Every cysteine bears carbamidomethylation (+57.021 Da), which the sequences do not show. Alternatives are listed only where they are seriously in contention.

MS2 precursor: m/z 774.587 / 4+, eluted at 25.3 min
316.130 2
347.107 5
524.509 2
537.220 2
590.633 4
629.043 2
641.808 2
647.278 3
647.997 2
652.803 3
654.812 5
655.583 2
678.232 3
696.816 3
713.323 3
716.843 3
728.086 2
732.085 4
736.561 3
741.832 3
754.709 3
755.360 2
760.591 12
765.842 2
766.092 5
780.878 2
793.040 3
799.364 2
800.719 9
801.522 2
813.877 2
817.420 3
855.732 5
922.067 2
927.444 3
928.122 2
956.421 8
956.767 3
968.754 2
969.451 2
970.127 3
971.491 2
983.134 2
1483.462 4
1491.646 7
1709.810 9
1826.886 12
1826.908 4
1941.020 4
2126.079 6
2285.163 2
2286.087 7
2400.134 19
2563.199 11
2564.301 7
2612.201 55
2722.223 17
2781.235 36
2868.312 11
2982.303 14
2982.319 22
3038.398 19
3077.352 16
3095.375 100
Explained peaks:
ion	m/z
p	3095.375
y(24)	2400.134
y(19)	1826.886
y(25)	2563.199
y(24)^3+	800.719
y(28)^3+	956.421
y(23)	2286.087
y(22)	2126.079
y(18)^3+	590.633
y(15)^2+	716.843
y(14)^2+	652.803
b(8)-H2O	678.232
b(5)	316.130
Candidate sequences:
1) GGGGSGCYNCGELGHISKDCGIGGGGGGGERR | 90%
Matched intensity: 36%; Cleavages seen: 10 of 31; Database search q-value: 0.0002

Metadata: The sample was prepared from Arabidopsis thaliana. Conditions of this sample: material: seedlings; time: 10 days; extract: anti-GFP immunoprecipitation. The protease here was trypsin. How were the spectra acquired? On timsTOF Pro, using CID.